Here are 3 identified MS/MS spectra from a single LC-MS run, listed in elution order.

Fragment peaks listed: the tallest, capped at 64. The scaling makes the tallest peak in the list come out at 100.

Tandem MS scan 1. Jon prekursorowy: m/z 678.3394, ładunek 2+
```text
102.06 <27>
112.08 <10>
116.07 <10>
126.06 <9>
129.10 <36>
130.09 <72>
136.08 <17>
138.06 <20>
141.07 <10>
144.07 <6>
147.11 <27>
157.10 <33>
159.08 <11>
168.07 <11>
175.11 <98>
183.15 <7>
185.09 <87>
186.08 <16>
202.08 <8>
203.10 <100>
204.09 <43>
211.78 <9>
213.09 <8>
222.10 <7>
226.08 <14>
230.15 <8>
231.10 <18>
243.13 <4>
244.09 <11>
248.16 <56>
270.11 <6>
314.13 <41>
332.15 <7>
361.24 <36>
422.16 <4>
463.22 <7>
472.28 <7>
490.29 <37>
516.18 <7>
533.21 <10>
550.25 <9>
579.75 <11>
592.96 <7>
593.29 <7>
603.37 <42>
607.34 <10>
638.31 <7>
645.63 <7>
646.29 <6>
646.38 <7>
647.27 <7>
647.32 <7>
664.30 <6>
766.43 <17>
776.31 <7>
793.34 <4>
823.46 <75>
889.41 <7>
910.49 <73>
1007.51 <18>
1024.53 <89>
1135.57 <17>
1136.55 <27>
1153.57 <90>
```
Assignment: TTENSGYLEITK, firm
Explained intensity: 78%
Bonds covered: 10 of 11
Taxon: Homo sapiens
Fragment matches: {"E immonium": 102.06, "y1-H2O": 129.10, "y1-NH3": 130.09, "Y immonium": 136.08, "y1": 147.11, "a2": 175.11, "b2-H2O": 185.09, "internal NS": 202.08, "b2": 203.10, "internal TE-H2O": 213.09, "internal EN-H2O": 226.08, "y2-H2O": 230.15, "internal TE": 231.10, "internal LE": 243.13, "internal EN": 244.09, "y2": 248.16, "b3-H2O": 314.13, "b3": 332.15, "y3": 361.24, "internal NSGY": 422.16, "internal GYLE": 463.22, "y4-H2O": 472.28, "y4": 490.29, "y5": 603.37, "y6": 766.43, "y7": 823.46, "y8": 910.49, "y9-NH3": 1007.51, "y9": 1024.53, "y10-H2O": 1135.57, "y10-NH3": 1136.55, "y10": 1153.57}

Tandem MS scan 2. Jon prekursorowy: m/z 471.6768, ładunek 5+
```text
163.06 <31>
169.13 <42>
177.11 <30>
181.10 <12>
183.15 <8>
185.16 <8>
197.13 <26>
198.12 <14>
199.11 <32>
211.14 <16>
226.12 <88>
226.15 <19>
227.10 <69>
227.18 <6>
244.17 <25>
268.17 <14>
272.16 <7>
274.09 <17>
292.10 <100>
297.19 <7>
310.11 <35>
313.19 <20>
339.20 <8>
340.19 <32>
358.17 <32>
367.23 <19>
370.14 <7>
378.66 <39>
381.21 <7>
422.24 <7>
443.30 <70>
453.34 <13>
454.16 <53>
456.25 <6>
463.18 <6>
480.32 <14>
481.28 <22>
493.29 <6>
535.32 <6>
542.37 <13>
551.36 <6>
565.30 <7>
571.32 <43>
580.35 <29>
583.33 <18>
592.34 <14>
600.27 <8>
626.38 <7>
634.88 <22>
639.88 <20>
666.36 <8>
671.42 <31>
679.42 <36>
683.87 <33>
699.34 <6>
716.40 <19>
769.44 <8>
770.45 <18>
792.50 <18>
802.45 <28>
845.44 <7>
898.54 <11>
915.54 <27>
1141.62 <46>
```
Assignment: LAQPAVVLPVPQPEIMEVPKAK, firm
Explained intensity: 38%
Bonds covered: 12 of 21
Taxon: Homo sapiens
Fragment matches: {"internal PAV": 268.17, "internal PKA": 297.19, "b3": 313.19, "internal PEI": 340.19, "internal PAVV": 367.23, "y10+++": 381.21, "internal PVPQ": 422.24, "y4": 443.30, "y12+++": 456.25, "internal PAVVL": 480.32, "b5": 481.28, "y5": 542.37, "internal PQPEI": 565.30, "y10++": 571.32, "b6": 580.35, "y16+++": 592.34, "internal PEIME": 600.27, "y6": 671.42, "b7": 679.42, "y12++": 683.87, "internal PEIMEV": 699.34, "b8": 792.50, "y7": 802.45, "y8": 915.54, "y10": 1141.62}

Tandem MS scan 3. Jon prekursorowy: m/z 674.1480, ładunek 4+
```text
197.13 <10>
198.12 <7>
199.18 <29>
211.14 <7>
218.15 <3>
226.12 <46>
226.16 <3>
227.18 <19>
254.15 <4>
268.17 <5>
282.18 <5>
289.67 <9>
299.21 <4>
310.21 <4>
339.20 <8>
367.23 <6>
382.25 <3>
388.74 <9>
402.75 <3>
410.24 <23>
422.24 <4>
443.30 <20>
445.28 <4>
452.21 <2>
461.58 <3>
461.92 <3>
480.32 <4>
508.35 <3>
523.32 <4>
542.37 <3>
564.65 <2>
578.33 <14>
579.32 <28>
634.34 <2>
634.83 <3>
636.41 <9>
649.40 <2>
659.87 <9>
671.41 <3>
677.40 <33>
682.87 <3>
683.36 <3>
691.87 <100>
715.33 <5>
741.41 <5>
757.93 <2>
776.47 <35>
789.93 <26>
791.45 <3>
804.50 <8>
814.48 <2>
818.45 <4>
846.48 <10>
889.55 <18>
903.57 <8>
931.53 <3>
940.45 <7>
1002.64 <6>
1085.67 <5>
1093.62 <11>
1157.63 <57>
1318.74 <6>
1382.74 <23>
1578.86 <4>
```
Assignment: ILPLAQPAVVLPVPQPEIM[+15.9949]EVPKAK, firm
Explained intensity: 79%
Bonds covered: 16 of 24
Taxon: Homo sapiens
Fragment matches: {"internal PV": 197.13, "internal QP-CO": 198.12, "a2": 199.18, "internal LP": 211.14, "y2": 218.15, "internal QP": 226.12, "internal PK": 226.16, "b2": 227.18, "internal PAV": 268.17, "internal PLA": 282.18, "internal VLP": 310.21, "internal PAVV": 367.23, "internal PLAQ": 410.24, "internal PVPQ": 422.24, "y4": 443.30, "internal PQPE": 452.21, "y12+++": 461.58, "y12+++ iso1": 461.92, "internal PAVVL": 480.32, "b5": 508.35, "y5": 542.37, "y15+++": 564.65, "internal PLAQPA": 578.33, "y10++": 579.32, "y11-H2O++": 634.34, "y11-NH3++": 634.83, "b6": 636.41, "y12-CH4SO++": 659.87, "y6": 671.41, "y12-H2O++": 682.87, "y12-NH3++": 683.36, "y12++": 691.87, "internal PEIM[+15.9949]EV": 715.33, "y13++": 741.41, "y14-CH4SO++": 757.93, "y14++": 789.93, "b8": 804.50, "y15-CH4SO++": 814.48, "y7": 818.45, "y15++": 846.48, "b9": 903.57, "y8": 931.53, "b10": 1002.64, "y20++": 1093.62, "y10": 1157.63, "y12-CH4SO": 1318.74, "y12": 1382.74, "y14": 1578.86}

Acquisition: The specimen is from Homo sapiens. Breast milk peptide extracts analysed by HPLC-high resolution MS/MS on a Q Exactive instrument; peptides matched to bovine milk proteins. Experimental condition: material: breast milk. Ions fragmented via HCD.